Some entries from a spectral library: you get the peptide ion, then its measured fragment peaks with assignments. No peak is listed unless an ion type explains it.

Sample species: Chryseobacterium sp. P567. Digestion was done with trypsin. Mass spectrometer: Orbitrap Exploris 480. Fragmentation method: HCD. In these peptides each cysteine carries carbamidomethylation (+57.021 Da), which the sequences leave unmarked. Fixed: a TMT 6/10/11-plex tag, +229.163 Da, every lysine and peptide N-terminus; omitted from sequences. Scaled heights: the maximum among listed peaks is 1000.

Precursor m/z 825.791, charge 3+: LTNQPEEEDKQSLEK
ion at 230.170, 1000 [whole tag];
ion at 315.259, 197 [a1];
ion at 343.254, 343 [b1];
ion at 376.276, 338 [y1];
ion at 444.302, 176 [b2];
ion at 505.318, 161 [y2];
ion at 558.345, 214 [b3];
ion at 595.879, 703 [y6²⁺];
ion at 596.380, 728 [y6²⁺ iso1];
ion at 618.402, 106 [y3];
ion at 653.391, 90 [y7²⁺];
ion at 653.895, 113 [y7²⁺ iso1];
ion at 658.408, 155 [a4];
ion at 686.403, 402 [b4];
ion at 705.434, 197 [y4];
ion at 717.912, 66 [y8²⁺];
ion at 782.438, 77 [y9²⁺];
ion at 782.935, 143 [y9²⁺ iso1];
ion at 816.465, 54 [y5-NH3];
ion at 820.119, 373 [prec-NH3³⁺];
ion at 820.449, 677 [prec-NH3³⁺ iso1];
ion at 821.930, 52 [b10²⁺];
ion at 833.492, 104 [y5];
ion at 885.963, 54 [b11²⁺];
ion at 895.480, 264 [y11²⁺];
ion at 912.497, 69 [b6];
ion at 913.500, 71 [b6 iso1];
ion at 951.001, 70 [y12-NH3²⁺];
ion at 951.500, 141 [y12-NH3²⁺ iso1];
ion at 1041.541, 67 [b7];
ion at 1067.057, 74 [y14²⁺];
ion at 1285.609, 217 [b9];
ion at 1286.613, 312 [b9 iso1]
ID confidence: 99%

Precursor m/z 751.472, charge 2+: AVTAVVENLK
ion at 230.170, 1000 [whole tag];
ion at 273.213, 82 [a1];
ion at 301.207, 202 [b1];
ion at 372.281, 81 [a2];
ion at 376.276, 622 [y1];
ion at 400.276, 168 [b2];
ion at 473.329, 347 [a3];
ion at 489.360, 97 [y2];
ion at 501.323, 111 [b3];
ion at 544.365, 137 [a4];
ion at 572.361, 137 [b4];
ion at 603.403, 94 [y3];
ion at 671.430, 134 [b5];
ion at 732.447, 70 [y4];
ion at 742.958, 140 [prec-NH3²⁺];
ion at 770.498, 80 [b6];
ion at 831.516, 98 [y5];
ion at 899.547, 97 [b7];
ion at 1001.618, 77 [y7];
ion at 1013.582, 60 [b8];
ion at 1102.665, 98 [y8]
ID confidence: 99%

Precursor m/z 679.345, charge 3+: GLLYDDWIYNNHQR
ion at 110.071, 78 [immonium H];
ion at 136.076, 447 [immonium Y];
ion at 159.092, 999 [immonium W];
ion at 175.119, 116 [y1];
ion at 220.622, 21 [y3²⁺];
ion at 230.170, 42 [whole tag];
ion at 231.061, 19 [internal DD];
ion at 252.109, 20 [internal NH];
ion at 274.119, 36 [internal DW-CO];
ion at 278.113, 21 [internal YN];
ion at 279.097, 46 [internal YD];
ion at 286.151, 29 [y2-NH3];
ion at 287.192, 43 [b1];
ion at 302.113, 20 [internal DW];
ion at 303.177, 94 [y2];
ion at 334.665, 26 [y5²⁺];
ion at 372.281, 49 [a2];
ion at 394.124, 32 [internal YDD];
ion at 400.276, 182 [b2];
ion at 407.683, 24 [y6-NH3²⁺];
ion at 416.197, 60 [y6²⁺];
ion at 423.210, 30 [y3-NH3];
ion at 440.236, 78 [y3];
ion at 485.365, 39 [a3];
ion at 513.359, 374 [b3];
ion at 529.216, 25 [internal YNNH];
ion at 537.252, 35 [y4-NH3];
ion at 554.279, 99 [y4];
ion at 648.427, 23 [a4];
ion at 651.295, 65 [y5-NH3];
ion at 668.322, 244 [y5];
ion at 676.423, 121 [b4];
ion at 791.449, 177 [b5];
ion at 814.358, 141 [y6-NH3];
ion at 831.384, 690 [y6];
ion at 906.476, 1000 [b6];
ion at 927.442, 44 [y7-NH3];
ion at 944.469, 209 [y7];
ion at 1064.560, 90 [a7];
ion at 1092.555, 172 [b7];
ion at 1130.549, 30 [y8];
ion at 1205.639, 29 [b8]
ID confidence: 99%

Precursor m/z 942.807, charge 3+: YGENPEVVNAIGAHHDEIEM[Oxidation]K
ion at 110.071, 429 [immonium H];
ion at 230.170, 312 [whole tag];
ion at 266.125, 49 [internal GAH];
ion at 376.276, 160 [y1];
ion at 393.234, 88 [b1];
ion at 450.254, 42 [b2];
ion at 459.312, 104 [y2-CH4SO];
ion at 541.787, 133 [y7-CH4SO²⁺];
ion at 573.786, 78 [y7²⁺];
ion at 579.299, 120 [b3];
ion at 588.356, 124 [y3-CH4SO];
ion at 610.316, 140 [y8-CH4SO²⁺];
ion at 642.316, 125 [y8²⁺];
ion at 665.348, 49 [a4];
ion at 674.346, 84 [y10-CH4SO²⁺];
ion at 693.340, 332 [b4];
ion at 701.438, 96 [y4-CH4SO];
ion at 706.345, 54 [y10²⁺];
ion at 765.435, 47 [y4];
ion at 830.481, 114 [y5-CH4SO];
ion at 840.931, 57 [b14²⁺];
ion at 841.430, 70 [b14²⁺ iso1];
ion at 894.488, 44 [y5];
ion at 919.435, 253 [b6];
ion at 921.477, 475 [prec-CH4SO³⁺];
ion at 921.810, 1000 [prec-CH4SO³⁺ iso1];
ion at 937.137, 79 [prec-NH3³⁺];
ion at 945.509, 260 [y6-CH4SO];
ion at 966.974, 77 [b16²⁺];
ion at 967.478, 113 [b16²⁺ iso1];
ion at 1009.511, 122 [y6];
ion at 1018.503, 296 [b7];
ion at 1082.566, 253 [y7-CH4SO];
ion at 1117.574, 178 [b8];
ion at 1146.566, 109 [y7];
ion at 1219.627, 72 [y8-CH4SO];
ion at 1231.616, 90 [b9];
ion at 1283.635, 43 [y8];
ion at 1302.651, 171 [b10];
ion at 1303.652, 249 [b10 iso1];
ion at 1415.733, 78 [b11];
ion at 1472.753, 66 [b12];
ion at 1543.788, 85 [b13]
ID confidence: 99%

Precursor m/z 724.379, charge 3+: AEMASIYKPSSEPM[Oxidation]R
ion at 136.075, 32 [immonium Y];
ion at 175.119, 83 [y1];
ion at 230.170, 231 [whole tag];
ion at 273.212, 23 [a1];
ion at 301.207, 45 [b1];
ion at 355.209, 110 [y3-CH4SO];
ion at 402.180, 28 [y3-NH3];
ion at 419.206, 44 [y3];
ion at 430.250, 58 [b2];
ion at 561.290, 35 [b3];
ion at 632.327, 50 [b4];
ion at 676.886, 210 [b8²⁺];
ion at 703.046, 1000 [prec-CH4SO³⁺];
ion at 718.374, 21 [prec-H2O³⁺];
ion at 719.361, 76 [b5];
ion at 755.367, 144 [y7-CH4SO];
ion at 812.443, 41 [b11²⁺];
ion at 819.363, 30 [y7];
ion at 832.441, 48 [b6];
ion at 876.964, 123 [b12²⁺];
ion at 877.465, 151 [b12²⁺ iso1];
ion at 995.509, 24 [b7];
ion at 1275.684, 20 [y9-CH4SO]
ID confidence: 99%